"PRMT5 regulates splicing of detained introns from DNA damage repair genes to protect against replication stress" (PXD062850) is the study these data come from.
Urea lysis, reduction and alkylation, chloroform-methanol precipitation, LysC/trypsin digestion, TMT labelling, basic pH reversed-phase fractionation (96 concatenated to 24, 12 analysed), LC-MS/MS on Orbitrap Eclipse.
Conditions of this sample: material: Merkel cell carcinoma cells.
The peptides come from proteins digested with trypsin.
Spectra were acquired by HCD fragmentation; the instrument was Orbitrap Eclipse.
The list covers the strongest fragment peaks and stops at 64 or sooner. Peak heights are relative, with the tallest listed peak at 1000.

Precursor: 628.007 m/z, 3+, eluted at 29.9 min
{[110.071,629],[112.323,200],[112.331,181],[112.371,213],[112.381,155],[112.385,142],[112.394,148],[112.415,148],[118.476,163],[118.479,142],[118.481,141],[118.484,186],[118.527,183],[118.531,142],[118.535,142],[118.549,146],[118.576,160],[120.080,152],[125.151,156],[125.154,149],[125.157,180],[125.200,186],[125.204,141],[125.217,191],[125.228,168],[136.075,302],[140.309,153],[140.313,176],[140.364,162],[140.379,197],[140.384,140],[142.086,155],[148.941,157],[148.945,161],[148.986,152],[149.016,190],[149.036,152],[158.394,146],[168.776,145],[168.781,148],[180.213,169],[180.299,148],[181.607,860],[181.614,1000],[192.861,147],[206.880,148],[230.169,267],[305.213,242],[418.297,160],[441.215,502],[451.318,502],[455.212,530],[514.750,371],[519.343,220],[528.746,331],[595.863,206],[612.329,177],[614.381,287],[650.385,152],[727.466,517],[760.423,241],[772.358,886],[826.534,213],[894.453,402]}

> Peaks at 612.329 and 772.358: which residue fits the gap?
A gap of 160.029 fits cysteine (C) with carbamidomethylation, residue mass 160.031.

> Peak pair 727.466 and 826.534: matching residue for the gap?
The two peaks differ by 99.068; this matches valine (V), residue mass 99.068.

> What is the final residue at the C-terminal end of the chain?
K, lysine.

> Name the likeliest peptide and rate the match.
(tmtpro)-GSYC(cam)HFVLYK(tmtpro) (very strong, 99%)

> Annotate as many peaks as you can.
  772.358 b4
  110.071 Imm-H
  455.212 b5(2+)
  727.466 y3
  451.318 y1
  528.746 b6(2+)
  136.075 Imm-Y
  614.381 y2
  305.213 cleaved tag
  826.534 y4
  612.329 b3
  120.080 Imm-F

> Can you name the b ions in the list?
b3, b4, b5 and b6.

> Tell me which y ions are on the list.
y1, y2, y3 and y4.